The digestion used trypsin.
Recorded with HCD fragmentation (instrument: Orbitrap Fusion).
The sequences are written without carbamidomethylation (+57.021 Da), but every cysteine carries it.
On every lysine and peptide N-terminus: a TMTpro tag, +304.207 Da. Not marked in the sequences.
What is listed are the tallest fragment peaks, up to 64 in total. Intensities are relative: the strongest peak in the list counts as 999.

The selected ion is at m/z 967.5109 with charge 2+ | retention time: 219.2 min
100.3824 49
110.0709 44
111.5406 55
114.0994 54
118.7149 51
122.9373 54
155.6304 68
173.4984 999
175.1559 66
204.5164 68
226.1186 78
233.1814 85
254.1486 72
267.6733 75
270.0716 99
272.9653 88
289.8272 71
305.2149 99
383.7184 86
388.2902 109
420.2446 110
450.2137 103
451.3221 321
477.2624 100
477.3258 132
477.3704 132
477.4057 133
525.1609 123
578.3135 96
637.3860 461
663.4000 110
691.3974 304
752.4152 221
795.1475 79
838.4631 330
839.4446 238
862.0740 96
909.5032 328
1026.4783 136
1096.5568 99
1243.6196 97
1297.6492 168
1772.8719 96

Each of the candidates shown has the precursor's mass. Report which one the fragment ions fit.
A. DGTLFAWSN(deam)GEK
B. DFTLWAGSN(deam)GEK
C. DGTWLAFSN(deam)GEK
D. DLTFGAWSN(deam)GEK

A, DGTLFAWSN(deam)GEK. Matched b and y ions stand at 13 for A, 6 for B, 8 for C and 9 for D.

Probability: 99%
Peak identities:
  305.21 cleaved tag
  420.24 b1
  451.32 y1
  477.26 b2
  578.31 b3
  637.39 y3
  663.40 a4
  691.40 b4
  752.42 y4
  838.46 b5
  839.44 y5
  909.50 b6
  1096.56 y7
  1243.62 y8
  1297.65 b9